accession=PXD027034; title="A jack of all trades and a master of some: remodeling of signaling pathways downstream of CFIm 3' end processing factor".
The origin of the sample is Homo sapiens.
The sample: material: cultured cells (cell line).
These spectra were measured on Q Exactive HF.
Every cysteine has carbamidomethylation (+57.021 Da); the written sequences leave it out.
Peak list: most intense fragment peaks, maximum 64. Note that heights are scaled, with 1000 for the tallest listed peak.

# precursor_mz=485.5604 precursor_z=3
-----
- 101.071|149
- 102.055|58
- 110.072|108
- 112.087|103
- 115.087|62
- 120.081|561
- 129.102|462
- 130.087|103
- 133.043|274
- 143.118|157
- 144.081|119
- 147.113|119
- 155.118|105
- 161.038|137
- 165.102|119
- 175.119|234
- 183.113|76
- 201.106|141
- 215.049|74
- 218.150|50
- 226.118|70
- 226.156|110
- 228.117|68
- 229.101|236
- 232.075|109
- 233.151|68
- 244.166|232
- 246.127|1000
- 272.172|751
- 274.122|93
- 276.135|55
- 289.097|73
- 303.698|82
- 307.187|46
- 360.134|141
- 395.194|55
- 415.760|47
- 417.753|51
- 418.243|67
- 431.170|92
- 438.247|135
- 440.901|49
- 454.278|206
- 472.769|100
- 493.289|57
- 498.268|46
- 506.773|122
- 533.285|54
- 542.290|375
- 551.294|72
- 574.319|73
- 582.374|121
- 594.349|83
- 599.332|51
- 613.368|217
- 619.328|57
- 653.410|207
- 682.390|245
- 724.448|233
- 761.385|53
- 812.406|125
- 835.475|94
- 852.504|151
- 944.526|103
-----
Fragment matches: 175.119 y1; 272.172 y2; 274.122 b2; 454.278 y4-H3PO4; 582.374 y5-H3PO4; 653.410 y6-H3PO4; 724.448 y7-H3PO4; 852.504 y8-H3PO4; 506.773 y9-H3PO4²⁺; 542.290 y10-H3PO4²⁺; 133.043 a1; 246.127 a2; 360.134 int(ACQ); 431.170 int(ACQA); 101.071 Q immonium; 112.087 R-NH3 immonium
Sequence: CIACQAAKLS[Phospho]PR - near certain
Modified residues: phosphorylation on S10 | Theoretical neutral mass: 1453.6571 Da | Error: +1.6 ppm | Share of listed intensity explained: 44% | Taxon: Homo sapiens | Observed mass: 1453.659 Da